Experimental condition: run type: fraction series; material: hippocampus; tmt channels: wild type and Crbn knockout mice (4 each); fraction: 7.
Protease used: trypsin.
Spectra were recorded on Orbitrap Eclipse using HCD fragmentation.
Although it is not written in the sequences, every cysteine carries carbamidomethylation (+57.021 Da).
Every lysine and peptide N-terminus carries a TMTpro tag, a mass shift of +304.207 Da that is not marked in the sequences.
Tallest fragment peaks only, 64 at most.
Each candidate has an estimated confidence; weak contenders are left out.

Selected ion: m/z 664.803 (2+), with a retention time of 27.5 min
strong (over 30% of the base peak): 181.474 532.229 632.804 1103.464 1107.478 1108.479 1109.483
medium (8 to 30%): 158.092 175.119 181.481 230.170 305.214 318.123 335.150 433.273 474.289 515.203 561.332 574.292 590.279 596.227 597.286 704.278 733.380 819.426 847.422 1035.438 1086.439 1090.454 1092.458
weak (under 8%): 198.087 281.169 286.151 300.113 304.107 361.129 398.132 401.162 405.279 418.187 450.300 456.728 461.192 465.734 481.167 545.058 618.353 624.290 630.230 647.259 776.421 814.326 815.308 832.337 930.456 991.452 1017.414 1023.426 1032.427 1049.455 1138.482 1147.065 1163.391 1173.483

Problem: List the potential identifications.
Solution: QQGDNM[Oxidation]CR, firm

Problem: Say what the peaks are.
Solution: {"y1-NH3": 158.092, "y1": 175.119, "intact tag": 305.214, "y2-NH3": 318.123, "y2": 335.150, "a1": 405.279, "y3-CH4SO": 418.187, "b1": 433.273, "y4-CH4SO": 532.229, "b2": 561.332, "y4": 596.227, "b3": 618.353, "precursor-CH4SO^2+": 632.804, "y5-CH4SO": 647.259, "y6-CH4SO": 704.278, "b4": 733.380, "a5": 819.426, "y7-CH4SO": 832.337, "b5": 847.422, "b6-CH4SO": 930.456}

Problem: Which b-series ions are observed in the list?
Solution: b1, b2, b3, b4 and b5.

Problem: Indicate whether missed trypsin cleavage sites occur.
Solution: None.

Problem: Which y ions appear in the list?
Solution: y1, y2 and y4.